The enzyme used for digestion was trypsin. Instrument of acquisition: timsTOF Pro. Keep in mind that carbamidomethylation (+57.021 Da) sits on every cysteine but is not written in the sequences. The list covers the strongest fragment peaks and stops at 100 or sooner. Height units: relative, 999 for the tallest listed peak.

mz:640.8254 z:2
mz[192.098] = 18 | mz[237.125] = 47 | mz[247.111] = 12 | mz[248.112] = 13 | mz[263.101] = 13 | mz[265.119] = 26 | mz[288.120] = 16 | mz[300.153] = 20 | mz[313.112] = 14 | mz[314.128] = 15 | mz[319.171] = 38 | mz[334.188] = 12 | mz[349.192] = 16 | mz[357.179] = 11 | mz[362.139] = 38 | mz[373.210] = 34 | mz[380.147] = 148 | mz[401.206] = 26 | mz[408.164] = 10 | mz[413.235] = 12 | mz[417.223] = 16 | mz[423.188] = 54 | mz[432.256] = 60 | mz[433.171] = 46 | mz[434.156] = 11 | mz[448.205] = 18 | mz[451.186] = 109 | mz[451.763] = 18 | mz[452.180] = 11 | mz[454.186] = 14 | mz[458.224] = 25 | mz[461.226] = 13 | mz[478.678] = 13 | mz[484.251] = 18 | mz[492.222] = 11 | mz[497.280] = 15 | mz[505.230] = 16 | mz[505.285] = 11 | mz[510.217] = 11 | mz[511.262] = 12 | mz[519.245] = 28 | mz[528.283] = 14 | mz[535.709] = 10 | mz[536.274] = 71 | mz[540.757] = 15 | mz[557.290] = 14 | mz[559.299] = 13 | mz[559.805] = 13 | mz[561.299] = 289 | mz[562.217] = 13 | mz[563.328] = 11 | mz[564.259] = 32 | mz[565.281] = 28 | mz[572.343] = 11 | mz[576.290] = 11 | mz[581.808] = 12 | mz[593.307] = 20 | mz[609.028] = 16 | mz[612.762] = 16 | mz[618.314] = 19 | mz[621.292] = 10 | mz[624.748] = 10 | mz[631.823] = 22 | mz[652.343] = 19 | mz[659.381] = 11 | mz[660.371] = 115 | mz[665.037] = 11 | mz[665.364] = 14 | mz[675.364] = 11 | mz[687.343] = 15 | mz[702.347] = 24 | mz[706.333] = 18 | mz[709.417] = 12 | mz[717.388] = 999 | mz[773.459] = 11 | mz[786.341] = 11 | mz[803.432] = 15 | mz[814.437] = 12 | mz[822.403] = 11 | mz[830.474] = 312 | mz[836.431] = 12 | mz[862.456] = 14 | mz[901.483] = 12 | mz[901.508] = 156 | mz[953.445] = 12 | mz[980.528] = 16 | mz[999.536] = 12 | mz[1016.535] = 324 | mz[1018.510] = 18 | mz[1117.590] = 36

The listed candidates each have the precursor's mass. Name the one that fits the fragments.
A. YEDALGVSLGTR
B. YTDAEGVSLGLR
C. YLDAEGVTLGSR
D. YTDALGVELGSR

Chosen: D (YTDALGVELGSR). Matched b and y ions per candidate: 2 for A, 8 for B, 4 for C and 15 for D.

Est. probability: 0.99
Peaks accounted for:
  717.388 y7
  1016.535 y10
  830.474 y8
  561.299 y5
  901.508 y9
  380.147 b3
  660.371 y6
  451.186 b4
  536.274 a5
  432.256 y4
  423.188 a4
  237.125 a2
  433.171 b4-H2O
  319.171 y3
  362.139 b3-H2O
  1117.590 y11
  564.259 b5
  265.119 b2
  401.206 internal TDAL
  702.347 b7-H2O
  631.823 p-H2O++
  288.120 internal TDA
  559.805 y11++ iso1
  559.299 y11++
  247.111 b2-H2O
  357.179 internal DALG
  621.292 b6